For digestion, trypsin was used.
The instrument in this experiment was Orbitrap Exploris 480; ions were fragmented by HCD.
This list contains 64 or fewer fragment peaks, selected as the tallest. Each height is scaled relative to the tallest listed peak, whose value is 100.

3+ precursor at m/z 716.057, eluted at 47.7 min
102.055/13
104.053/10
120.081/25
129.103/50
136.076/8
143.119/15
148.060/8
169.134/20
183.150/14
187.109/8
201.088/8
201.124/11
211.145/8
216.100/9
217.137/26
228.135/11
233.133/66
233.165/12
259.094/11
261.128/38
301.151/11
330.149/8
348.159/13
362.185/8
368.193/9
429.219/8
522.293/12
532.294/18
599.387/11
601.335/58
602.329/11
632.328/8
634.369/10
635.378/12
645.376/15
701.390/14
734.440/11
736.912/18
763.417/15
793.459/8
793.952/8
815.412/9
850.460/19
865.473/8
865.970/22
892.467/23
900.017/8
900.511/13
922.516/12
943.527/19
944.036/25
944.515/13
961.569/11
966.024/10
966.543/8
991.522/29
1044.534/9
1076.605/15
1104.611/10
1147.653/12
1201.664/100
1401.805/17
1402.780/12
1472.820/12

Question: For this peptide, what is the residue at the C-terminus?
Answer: It is lysine (K).

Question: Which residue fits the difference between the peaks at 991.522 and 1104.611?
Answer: The residue matching the gap of 113.089 is leucine or isoleucine (L/I), residue mass 113.084.

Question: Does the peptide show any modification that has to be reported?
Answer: Yes: oxidation on M1.

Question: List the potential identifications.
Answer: M(ox)LSVNLASLPIVEEMISRK (90%)

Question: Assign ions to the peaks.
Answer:
mz,ion
102.06,Imm-E
104.05,Imm-M
129.10,y1-H2O
183.15,int. LP-CO
187.11,int. SV
201.12,int. LS
211.15,int. LP
228.14,int. NL
233.13,a2
259.09,int. EE
261.13,b2
301.15,int. SVN
330.15,b3-H2O
348.16,b3
429.22,b4-H2O
601.34,y10(2+)
634.37,y5
701.39,y12(2+)
736.91,y13(2+)
763.42,y6
793.46,y14(2+)
892.47,y7
900.02,y16(2+)
943.53,y17(2+)
944.04,y17(2+)+i
991.52,y8
1104.61,y9
1201.66,y10
1472.82,y13

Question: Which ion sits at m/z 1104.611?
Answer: m/z 1104.611 represents y9, namely the last 9 residues (IVEEMISRK), charge 1+.

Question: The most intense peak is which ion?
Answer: The signal at m/z 1201.664 corresponds to y10, namely the last 10 residues (PIVEEMISRK), charge 1+.